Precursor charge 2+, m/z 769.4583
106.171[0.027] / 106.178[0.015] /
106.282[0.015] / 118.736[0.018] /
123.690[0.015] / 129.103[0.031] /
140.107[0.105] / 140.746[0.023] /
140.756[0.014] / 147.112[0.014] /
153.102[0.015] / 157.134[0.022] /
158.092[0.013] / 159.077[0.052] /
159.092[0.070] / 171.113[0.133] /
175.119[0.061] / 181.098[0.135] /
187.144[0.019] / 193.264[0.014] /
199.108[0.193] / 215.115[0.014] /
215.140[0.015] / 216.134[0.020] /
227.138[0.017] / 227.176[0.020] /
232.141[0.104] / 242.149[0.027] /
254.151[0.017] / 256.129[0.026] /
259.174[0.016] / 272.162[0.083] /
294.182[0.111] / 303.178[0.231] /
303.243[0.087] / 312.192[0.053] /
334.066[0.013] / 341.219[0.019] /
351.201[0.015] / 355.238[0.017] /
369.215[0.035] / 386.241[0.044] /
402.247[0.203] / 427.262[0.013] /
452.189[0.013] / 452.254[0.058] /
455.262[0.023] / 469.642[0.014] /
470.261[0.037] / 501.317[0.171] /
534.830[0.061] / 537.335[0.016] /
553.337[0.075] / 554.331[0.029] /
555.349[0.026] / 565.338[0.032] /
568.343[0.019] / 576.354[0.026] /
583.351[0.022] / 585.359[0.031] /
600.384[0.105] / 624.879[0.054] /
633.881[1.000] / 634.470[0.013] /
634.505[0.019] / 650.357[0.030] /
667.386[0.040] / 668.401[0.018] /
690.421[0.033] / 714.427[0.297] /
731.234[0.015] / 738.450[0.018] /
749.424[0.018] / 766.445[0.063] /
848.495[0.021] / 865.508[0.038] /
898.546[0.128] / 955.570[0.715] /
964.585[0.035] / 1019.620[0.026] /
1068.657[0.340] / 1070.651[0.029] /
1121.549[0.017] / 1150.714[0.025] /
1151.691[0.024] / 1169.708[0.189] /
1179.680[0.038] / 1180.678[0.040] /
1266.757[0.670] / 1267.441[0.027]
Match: TGIPTLGK(prop)NVVVAGR 90%
Theoretical neutral mass: 1536.8988 Da
Precursor error: +2.1 ppm
Share of listed intensity explained: 82%
Bond coverage: 13 of 14
Protein: Bifunctional methylenetetrahydrofolate dehydrogenase/cyclohydrolase, mitochondrial (MTHFD2, P13995)
Taxon: Homo sapiens
Order not shown by the fragments: T1-G2
Explained peaks: y1-NH3 158.092, b2 159.077, internal GI 171.113, y1 175.119, internal PT-H2O 181.098, internal TL-CO 187.144, internal PT 199.108, y2-NH3 215.115, internal TL 215.140, y2 232.141, internal GK(prop) 242.149, b3-H2O 254.151, b3 272.162, internal IPT-H2O 294.182, y3 303.178, internal IPT 312.192, a4 341.219, b4-H2O 351.201, internal LGK(prop) 355.238, b4 369.215, y4 402.247, b5-H2O 452.254, internal GK(prop)NV 455.262, b5 470.261, y5 501.317, y10²⁺ 534.830, internal PTLGK(prop) 553.337, a6 555.349, b6-H2O 565.338, y11-H2O²⁺ 576.354, b6 583.351, y11²⁺ 585.359, y6 600.384, y12-H2O²⁺ 624.879, y12²⁺ 633.881, y13²⁺ 690.421, y7 714.427, y8 898.546, y9 955.570, y10 1068.657, y11-H2O 1151.691, y11 1169.708, y12 1266.757

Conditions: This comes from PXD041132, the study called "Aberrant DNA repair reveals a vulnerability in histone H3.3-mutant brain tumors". The sample originates from Homo sapiens. Sample details: strain: U2OS; material: cells (histone gel bands from total extract). enzyme=trypsin. Acquisition: HCD on Q Exactive HF.